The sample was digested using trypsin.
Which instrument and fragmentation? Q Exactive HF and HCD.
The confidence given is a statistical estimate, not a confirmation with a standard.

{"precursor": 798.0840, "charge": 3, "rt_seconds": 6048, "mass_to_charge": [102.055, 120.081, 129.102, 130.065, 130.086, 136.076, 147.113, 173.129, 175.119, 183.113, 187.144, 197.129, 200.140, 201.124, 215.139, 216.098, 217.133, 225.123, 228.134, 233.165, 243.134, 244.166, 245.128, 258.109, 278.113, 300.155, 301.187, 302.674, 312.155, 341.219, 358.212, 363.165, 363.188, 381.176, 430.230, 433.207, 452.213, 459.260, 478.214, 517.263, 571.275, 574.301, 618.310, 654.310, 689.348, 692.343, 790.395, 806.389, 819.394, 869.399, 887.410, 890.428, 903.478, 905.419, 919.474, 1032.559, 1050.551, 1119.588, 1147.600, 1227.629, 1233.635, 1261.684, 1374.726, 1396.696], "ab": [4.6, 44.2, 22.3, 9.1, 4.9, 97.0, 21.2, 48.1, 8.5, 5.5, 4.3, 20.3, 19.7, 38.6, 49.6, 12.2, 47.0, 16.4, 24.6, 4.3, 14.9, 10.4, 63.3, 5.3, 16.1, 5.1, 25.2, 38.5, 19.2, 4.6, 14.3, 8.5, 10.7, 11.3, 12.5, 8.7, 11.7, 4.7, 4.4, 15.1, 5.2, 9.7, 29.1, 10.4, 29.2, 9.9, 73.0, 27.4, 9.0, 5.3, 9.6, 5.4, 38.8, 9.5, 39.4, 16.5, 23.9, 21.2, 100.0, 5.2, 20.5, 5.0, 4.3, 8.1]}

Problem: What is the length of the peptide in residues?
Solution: 23 residues in total.

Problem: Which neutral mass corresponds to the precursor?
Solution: The value is 2391.230 Da, the product of (m/z − 1.00728) and 3.

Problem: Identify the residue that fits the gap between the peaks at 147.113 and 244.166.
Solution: The step is 97.053; proline (P) has residue mass 97.053 and matches it.

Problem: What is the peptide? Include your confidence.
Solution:
1) ELSSATTTNINLPFITATSEGPK (confident)

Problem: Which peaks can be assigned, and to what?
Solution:
m/z 102.055: a1
m/z 120.081: F immonium
m/z 129.102: y1-H2O
m/z 130.086: y1-NH3
m/z 147.113: y1
m/z 173.129: int. LS-CO
m/z 183.113: int. LS-H2O
m/z 200.140: int. NI-CO
m/z 201.124: int. LS
m/z 215.139: a2
m/z 216.098: int. TN
m/z 217.133: int. PF-CO
m/z 225.123: b2-H2O
m/z 228.134: int. NI
m/z 243.134: b2
m/z 244.166: y2
m/z 245.128: int. PF
m/z 301.187: y3
m/z 312.155: b3-H2O
m/z 341.219: int. INL
m/z 358.212: int. LPF
m/z 430.230: y4
m/z 459.260: int. PFIT
m/z 517.263: y5
m/z 571.275: b6-H2O
m/z 574.301: y11^2
m/z 618.310: y6
m/z 689.348: y7
m/z 790.395: y8
m/z 887.410: b9-H2O
m/z 903.478: y9
m/z 905.419: b9
m/z 1050.551: y10
m/z 1147.600: y11
m/z 1227.629: b12-H2O
m/z 1374.726: y13

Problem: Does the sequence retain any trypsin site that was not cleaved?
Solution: None were missed.

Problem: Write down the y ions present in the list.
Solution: y1, y2, y3, y4, y5, y6, y7, y8, y9, y10, y11 and y13.

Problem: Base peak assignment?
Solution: The signal at m/z 1147.600 is annotated y11: the last 11 residues (PFITATSEGPK), charge 1+.

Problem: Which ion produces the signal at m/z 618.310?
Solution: Ion y6 is the peak at m/z 618.310: the last 6 residues (TSEGPK), charge 1+.